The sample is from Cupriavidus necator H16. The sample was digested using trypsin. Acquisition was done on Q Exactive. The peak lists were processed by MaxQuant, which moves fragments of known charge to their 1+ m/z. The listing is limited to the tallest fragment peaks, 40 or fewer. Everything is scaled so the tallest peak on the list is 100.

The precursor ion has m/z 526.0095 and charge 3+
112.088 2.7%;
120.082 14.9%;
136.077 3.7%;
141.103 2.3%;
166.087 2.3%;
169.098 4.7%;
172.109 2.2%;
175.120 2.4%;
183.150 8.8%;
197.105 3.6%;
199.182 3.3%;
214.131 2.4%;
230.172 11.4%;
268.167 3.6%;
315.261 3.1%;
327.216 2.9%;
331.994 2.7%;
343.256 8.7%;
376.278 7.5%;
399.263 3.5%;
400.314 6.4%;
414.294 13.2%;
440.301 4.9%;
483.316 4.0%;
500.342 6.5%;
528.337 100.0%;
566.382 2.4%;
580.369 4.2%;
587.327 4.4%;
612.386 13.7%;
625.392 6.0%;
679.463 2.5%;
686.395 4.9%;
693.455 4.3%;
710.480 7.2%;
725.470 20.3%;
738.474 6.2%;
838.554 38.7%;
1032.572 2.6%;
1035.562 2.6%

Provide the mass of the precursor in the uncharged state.
1575.007 Da = 3 × (m/z − 1.00728).

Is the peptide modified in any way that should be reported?
Yes, it is modified: a TMT 6/10/11-plex tag on the N-terminus.

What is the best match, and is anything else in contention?
(+229.16)-LANPILIGRPAVL
Confidence: secure, 99%

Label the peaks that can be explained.
399.263 -> y4; 612.386 -> y6 +GR; 725.470 -> y7 +I; 838.554 -> y8 +L; 343.256 -> b1 +(+229.16)-L; 414.294 -> b2 +A; 528.337 -> b3 +N; 625.392 -> b4 +P; 738.474 -> b5 +I; 315.261 -> a1; 500.342 -> a3; 710.480 -> a5; 141.103 -> internal PA-28; 169.098 -> internal PA; 214.131 -> internal GR; 268.167 -> internal PAV; 327.216 -> internal IGR; 440.301 -> internal LIGR; 112.088 -> imm R-17; 230.172 -> tag ion

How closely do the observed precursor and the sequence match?
Against the calculated m/z of 526.0098, the error is -0.5 ppm.

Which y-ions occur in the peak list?
y4, y6, y7 and y8.

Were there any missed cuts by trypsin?
Missed sites: 0.

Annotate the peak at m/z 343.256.
It is b1 at m/z 343.256: the first residue (L), charge 1+.